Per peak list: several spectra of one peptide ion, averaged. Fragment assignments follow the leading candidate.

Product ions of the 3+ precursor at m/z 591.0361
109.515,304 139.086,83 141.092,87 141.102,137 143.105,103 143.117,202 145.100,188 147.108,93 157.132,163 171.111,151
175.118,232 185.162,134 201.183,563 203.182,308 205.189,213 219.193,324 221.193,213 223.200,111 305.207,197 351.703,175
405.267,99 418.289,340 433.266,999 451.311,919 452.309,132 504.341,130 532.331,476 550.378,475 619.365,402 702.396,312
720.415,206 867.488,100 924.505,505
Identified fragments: 433.27 [b1], 451.31 [y1], 924.51 [b6], 532.33 [b2], 550.38 [y2], 619.37 [b3], 702.40 [b4-H2O], 720.42 [b4], 143.12 [GL-CO internal], 305.21 [cleaved tag], 171.11 [GL internal], 452.31 [y1 isotope], 504.34 [a2], 867.49 [b5], 405.27 [a1]
Candidate: [iTRAQ8plex]-QVSTFGLALVK[iTRAQ8plex], high
PTMs: an iTRAQ 8-plex tag on the N-terminus and an iTRAQ 8-plex tag on K11 | Theoretical neutral mass: 1770.0865 Da | Bond coverage: 8 of 10 | Protein's organism: Arabidopsis thaliana

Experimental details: Organism of origin: Arabidopsis thaliana. Fragmentation technique: HCD.